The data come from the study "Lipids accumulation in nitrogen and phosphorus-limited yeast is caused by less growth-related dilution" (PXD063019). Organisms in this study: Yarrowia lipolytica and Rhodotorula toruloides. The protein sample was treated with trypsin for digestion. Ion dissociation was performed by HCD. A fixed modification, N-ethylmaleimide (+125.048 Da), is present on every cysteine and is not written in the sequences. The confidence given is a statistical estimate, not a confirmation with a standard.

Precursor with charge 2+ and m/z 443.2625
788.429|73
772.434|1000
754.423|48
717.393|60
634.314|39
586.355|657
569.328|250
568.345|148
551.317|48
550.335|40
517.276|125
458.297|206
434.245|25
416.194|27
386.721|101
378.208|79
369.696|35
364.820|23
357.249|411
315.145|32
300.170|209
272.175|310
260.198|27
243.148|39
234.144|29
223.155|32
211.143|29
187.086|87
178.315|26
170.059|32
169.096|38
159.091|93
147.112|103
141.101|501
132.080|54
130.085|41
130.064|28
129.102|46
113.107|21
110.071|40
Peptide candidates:
* IWQTPLK - 99%
Modified residues: none | Calculated monoisotopic mass: 884.5120 Da | Mass error: -1.7 ppm | Bond coverage: 6 of 6 | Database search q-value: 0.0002 | Neutral mass: 884.510 Da
Peaks accounted for: 147.112 y1 +K | 260.198 y2 +L | 357.249 y3 +P | 458.297 y4 +T | 586.355 y5 +Q | 772.434 y6 +W | 386.721 y6++ | 300.170 b2 +IW | 129.102 y1-H2O | 130.085 y1-NH3 | 568.345 y5-H2O | 569.328 y5-NH3 | 754.423 y6-H2O | 378.208 y6-NH3++ | 272.175 a2 | 211.143 int. PL | 315.145 int. WQ | 416.194 int. WQT | 159.091 imm. W